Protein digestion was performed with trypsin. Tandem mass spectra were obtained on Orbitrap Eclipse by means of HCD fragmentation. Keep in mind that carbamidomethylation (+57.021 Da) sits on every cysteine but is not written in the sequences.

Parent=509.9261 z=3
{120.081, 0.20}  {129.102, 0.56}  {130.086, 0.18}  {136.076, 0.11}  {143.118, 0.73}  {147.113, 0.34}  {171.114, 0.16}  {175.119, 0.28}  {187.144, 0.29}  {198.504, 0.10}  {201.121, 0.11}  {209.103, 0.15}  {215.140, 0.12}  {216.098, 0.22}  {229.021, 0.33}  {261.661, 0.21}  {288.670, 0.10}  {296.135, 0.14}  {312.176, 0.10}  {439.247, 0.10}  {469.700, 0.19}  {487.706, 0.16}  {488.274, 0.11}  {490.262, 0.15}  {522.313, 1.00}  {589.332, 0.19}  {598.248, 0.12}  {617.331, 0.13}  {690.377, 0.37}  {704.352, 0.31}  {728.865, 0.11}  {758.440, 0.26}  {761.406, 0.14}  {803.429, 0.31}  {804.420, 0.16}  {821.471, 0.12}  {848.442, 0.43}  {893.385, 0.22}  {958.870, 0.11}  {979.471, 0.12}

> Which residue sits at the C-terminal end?
Arginine, written R.

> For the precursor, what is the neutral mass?
Using (m/z − 1.00728) × 3, the mass is 1526.756 Da.

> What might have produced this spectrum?
#1 AHSPQGEGEIPLHR (near certain)

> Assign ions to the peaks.
y4 at 522.313; y1 at 175.119; b9 at 893.385; y4^2 at 261.661; b2 at 209.103; b3 at 296.135; y7 at 821.471; PQGEGE internal at 598.248; y13^2 at 728.865; y2 at 312.176
Probable second peptide in the scan: GLSATVTGGQK (2+, m/z 509.78): y1 at 147.113; b2 at 171.114; y5 at 490.262; y6 at 589.332; y7 at 690.377; y9 at 848.442